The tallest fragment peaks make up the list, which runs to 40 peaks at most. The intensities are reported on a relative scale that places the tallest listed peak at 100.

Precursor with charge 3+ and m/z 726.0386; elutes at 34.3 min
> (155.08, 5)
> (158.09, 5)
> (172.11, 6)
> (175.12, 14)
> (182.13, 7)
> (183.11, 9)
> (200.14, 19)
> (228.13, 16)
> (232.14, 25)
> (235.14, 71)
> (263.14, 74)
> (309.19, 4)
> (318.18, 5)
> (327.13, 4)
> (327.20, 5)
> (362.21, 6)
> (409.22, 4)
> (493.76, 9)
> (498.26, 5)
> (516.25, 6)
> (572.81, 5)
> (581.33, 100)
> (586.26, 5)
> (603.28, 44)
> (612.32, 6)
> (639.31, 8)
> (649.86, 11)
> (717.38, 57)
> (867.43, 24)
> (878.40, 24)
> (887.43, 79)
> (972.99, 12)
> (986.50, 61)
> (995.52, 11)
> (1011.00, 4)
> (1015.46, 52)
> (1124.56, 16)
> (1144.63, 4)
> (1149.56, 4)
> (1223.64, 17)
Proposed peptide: RQRQPPLLGDHPAEYGEGR [60%]
Fragment assignments: y_1-17 (158.09); y_1 (175.12); y_2 (232.14); b_10-17^2 (572.81); b_10^2 (581.33); b_11^2 (649.86); y_8 (878.40); b_17^2 (972.99); y_9 (1015.46); b_10-17 (1144.63)

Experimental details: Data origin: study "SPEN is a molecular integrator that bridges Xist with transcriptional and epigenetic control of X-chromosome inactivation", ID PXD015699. Source species: Mus musculus. Conditions of this sample: material: nuclear extract; extract: GFP-trap immunoprecipitate. Protease: trypsin. Peptides were fragmented with HCD and the spectra were recorded on Q Exactive HF-X.